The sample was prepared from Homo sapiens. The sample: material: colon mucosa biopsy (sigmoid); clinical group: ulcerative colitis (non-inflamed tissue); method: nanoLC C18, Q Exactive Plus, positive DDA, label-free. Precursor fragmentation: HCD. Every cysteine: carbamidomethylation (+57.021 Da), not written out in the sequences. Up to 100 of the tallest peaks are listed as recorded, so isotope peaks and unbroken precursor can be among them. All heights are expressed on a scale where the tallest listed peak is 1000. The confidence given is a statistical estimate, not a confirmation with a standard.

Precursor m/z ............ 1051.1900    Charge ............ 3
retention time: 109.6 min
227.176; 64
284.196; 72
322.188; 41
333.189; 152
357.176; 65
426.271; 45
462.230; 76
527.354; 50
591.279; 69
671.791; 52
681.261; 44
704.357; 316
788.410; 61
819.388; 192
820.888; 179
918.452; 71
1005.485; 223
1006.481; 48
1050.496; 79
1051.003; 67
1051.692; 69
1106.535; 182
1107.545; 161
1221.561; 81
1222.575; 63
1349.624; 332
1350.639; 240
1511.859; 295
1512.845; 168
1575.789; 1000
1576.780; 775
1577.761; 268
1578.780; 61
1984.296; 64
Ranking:
#1 [Carbamyl]-KTGTAEMSSILEERILGADTSVDLEETGR - 90%
Calculated monoisotopic mass: 3150.5351 Da; Bond coverage: 11 of 28; Species: Homo sapiens; Neutral mass: 3150.548 Da; Order not shown by the fragments: K1-R14, G17-A18, T27-R29
Fragment annotation:
int. IL: 227.176
int. ILG: 284.196
y(3): 333.189
int. LGAD: 357.176
y(4): 462.230
y(5): 591.279
y(6): 704.357
y(7): 819.388
y(8): 918.452
y(9): 1005.485
y(9) M+1: 1006.481
y(10): 1106.535
y(10) M+1: 1107.545
y(11): 1221.561
y(11) M+1: 1222.575
y(13): 1349.624
y(15): 1575.789
y(15) M+1: 1576.780